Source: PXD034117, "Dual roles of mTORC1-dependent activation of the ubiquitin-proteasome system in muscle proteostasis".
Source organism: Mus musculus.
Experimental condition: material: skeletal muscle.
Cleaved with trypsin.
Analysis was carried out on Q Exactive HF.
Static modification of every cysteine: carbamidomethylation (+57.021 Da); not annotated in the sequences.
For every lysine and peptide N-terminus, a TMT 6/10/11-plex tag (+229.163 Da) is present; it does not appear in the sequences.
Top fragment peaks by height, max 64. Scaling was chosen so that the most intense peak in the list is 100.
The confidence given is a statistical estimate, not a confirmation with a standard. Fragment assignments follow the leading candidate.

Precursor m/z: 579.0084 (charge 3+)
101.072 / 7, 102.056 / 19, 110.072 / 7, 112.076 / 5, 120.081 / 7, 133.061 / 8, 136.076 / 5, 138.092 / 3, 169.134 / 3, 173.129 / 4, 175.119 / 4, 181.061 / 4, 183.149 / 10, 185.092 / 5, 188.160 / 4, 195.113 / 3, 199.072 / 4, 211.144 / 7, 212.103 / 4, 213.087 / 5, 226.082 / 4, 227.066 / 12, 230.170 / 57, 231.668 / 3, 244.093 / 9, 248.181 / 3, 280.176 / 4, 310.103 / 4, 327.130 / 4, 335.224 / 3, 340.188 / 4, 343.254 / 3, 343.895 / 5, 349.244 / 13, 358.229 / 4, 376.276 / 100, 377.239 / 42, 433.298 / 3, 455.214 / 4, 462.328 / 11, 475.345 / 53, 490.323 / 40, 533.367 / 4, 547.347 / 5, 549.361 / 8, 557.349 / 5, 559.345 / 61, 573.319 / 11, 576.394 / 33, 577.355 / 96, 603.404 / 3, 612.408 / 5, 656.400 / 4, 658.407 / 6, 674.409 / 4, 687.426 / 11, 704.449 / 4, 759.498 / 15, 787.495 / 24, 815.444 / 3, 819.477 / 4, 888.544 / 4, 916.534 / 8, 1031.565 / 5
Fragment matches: 376.276 = y1 +K; 475.345 = y2 +V; 576.394 = y3 +T; 704.449 = y4 +Q; 819.477 = y5 +D; 377.239 = b1 +F; 490.323 = b2 +I; 577.355 = b3 +S; 674.409 = b4 +P; 787.495 = b5 +L; 916.534 = b6 +E; 1031.565 = b7 +D; 687.426 = y4-NH3; 559.345 = b3-H2O; 656.400 = b4-H2O; 349.244 = a1; 462.328 = a2; 549.361 = a3; 759.498 = a5; 888.544 = a6; 183.149 = int(PL-CO); 185.092 = int(SP); 211.144 = int(PL); 244.093 = int(DQ); 340.188 = int(PLE); 455.214 = int(PLED); 101.072 = imm Q; 102.056 = imm E; 120.081 = imm F; 230.170 = whole tag
Sequence: FISPLEDQTVK
Confidence in the match: almost certain, 99%
Mods: only the fixed ones
Formula: C74[13C]8H133N15[15N]2O23
Calculated mass: 1733.9969 Da
Matched intensity: 81%
Protein match: Titin (Ttn, A2ASS6)
Location: 13365-13375
Order taken from the database: none